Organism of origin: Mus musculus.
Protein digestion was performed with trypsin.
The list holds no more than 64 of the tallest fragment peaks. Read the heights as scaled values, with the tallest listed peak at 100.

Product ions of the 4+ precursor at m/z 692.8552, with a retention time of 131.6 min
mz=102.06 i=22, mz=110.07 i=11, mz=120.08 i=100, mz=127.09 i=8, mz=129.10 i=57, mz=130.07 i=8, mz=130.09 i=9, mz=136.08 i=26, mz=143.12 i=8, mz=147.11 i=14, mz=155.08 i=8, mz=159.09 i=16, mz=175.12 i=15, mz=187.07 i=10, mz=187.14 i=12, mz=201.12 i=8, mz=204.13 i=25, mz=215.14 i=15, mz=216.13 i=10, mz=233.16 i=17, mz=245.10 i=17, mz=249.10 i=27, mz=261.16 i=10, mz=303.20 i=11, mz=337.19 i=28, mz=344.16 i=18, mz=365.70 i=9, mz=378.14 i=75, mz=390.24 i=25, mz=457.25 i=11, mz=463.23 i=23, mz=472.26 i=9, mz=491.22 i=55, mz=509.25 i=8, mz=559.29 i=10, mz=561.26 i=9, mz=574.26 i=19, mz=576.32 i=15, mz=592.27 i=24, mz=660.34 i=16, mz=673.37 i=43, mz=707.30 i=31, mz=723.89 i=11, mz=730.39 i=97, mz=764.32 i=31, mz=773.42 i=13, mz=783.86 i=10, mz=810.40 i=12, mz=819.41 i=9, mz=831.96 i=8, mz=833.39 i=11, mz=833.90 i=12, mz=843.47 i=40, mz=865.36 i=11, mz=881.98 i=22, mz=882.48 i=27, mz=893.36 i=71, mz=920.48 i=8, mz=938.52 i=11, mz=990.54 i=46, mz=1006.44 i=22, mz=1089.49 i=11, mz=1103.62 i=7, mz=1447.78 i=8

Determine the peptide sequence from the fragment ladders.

Precursor record: m/z 692.8552 | charge 4+ | neutral mass 2767.392 Da.

The y series is read from the C-terminus and starts from water plus a proton (19.018):
y1 147.11: +128.09 = K
y2 204.13: +57.02 = G
y3 303.20: +99.07 = V
y4 390.24: +87.04 = S
y5 576.32: +186.08 = W
y6 673.37: +97.05 = P
y7 730.39: +57.02 = G
y8 843.47: +113.08 = L/I
y9 990.54: +147.07 = F
y10 1103.62: +113.08 = L/I
From: last y ion; to: whole peptide (MH+); difference: 1664.78 = unidentified residues

b ions in order from the N-terminus, measured from a proton (1.007):
b2 249.10: +248.09 = a mass that would fit M(+15.99) + T
b3 378.14: +129.04 = E
b4 491.22: +113.08 = L/I
b5 592.27: +101.05 = T
b6 707.30: +115.03 = D
b7 764.32: +57.02 = G
b8 893.36: +129.04 = E
b9 1006.44: +113.08 = L/I

Given the precursor mass, the b ion at 1006.44 and the y ion at 1103.62 break bonds that are 659.35 apart: unidentified residues

Reading, N- to C-terminus: [248.09]ELTDGEL[659.35]LFLGPWSVGK (unresolved stretches are given as masses). Any L could be I.

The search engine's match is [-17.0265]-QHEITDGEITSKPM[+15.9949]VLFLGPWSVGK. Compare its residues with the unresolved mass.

248.09 = [-17.0265]-QH (calculated 248.091)
659.35 = TSKPM[+15.9949]V (calculated 659.331)
Total: 2767.389 Da calculated, 2767.392 Da from the precursor.

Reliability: 0.99
Identified fragments: 147.11 y_1, 204.13 y_2, 303.20 y_3, 390.24 y_4, 576.32 y_5, 673.37 y_6, 337.19 y_6^2, 730.39 y_7, 365.70 y_7^2, 843.47 y_8, 990.54 y_9, 1103.62 y_10, 723.89 y_13^2, 881.98 y_16^2, 938.52 y_17^2, 249.10 b_2, 378.14 b_3, 491.22 b_4, 592.27 b_5, 707.30 b_6, 764.32 b_7, 893.36 b_8, 1006.44 b_9, 783.86 b_14^2, 833.39 b_15^2, 129.10 y_1-H2O, 130.09 y_1-NH3, 574.26 b_5-H2O, 1089.49 b_10-H2O, 463.23 a_4, 865.36 a_8, 127.09 GP-CO internal, 155.08 GP internal, 187.07 GE internal, 187.14 IT-CO internal, 215.14 IT internal, 216.13 SK internal, 233.16 LF-CO internal, 245.10 PM[+15.9949] internal, 261.16 LF internal, 344.16 PM[+15.9949]V internal, 457.25 PM[+15.9949]VL internal, 472.26 KPM[+15.9949]V internal, 102.06 immonium E, 110.07 immonium H, 120.08 immonium F, 159.09 immonium W, 833.90 b_15^2 iso1, 882.48 y_16^2 iso1